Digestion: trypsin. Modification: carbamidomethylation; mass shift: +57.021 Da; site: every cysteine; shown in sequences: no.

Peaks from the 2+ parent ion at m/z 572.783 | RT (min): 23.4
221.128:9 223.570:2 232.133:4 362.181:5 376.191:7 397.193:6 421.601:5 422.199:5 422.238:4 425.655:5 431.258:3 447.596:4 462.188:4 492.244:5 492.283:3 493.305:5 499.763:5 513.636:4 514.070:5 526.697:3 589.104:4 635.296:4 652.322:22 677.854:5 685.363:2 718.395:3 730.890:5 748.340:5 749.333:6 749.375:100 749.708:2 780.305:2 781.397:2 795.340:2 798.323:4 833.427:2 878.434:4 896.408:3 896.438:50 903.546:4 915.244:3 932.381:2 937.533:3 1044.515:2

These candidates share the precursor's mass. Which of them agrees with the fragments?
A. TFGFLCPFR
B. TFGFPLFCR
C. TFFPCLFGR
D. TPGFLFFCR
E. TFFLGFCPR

Chosen: C (TFFPCLFGR).

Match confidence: 99%
Peak assignments:
a2+ 221.128
y2+ 232.133
y3-NH3+ 362.181
y4+ 492.283
y5-NH3+ 635.296
y5+ 652.322
b6-H2O+ 748.340
y6+ 749.375
y7+ 896.438